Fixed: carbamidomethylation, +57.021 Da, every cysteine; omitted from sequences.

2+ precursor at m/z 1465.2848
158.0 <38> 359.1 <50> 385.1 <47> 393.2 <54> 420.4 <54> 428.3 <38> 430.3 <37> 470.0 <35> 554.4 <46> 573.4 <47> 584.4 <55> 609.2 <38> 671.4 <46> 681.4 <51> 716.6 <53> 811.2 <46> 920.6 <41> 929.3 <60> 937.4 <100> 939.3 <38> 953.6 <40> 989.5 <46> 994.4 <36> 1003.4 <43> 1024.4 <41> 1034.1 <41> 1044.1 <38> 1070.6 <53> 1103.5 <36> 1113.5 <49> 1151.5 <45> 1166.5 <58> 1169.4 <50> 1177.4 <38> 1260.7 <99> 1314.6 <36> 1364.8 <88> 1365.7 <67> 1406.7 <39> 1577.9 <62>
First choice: AIEDLQNLQGGTLIVGASQTTGTYLLPR - 0.60
Neutral mass: 2928.555 Da
Fragment assignments: 385.1 = y3, 920.6 = y8, 1364.8 = y13, 1365.7 = y13 iso1

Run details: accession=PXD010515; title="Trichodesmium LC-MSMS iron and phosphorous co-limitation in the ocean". Sample: Trichodesmium erythraeum IMS101. Sample details: strain: IMS101. The proteins underwent trypsin digestion. Note that the instrument was Orbitrap Fusion. Low-resolution MS/MS; allow 0.5 m/z on fragment masses.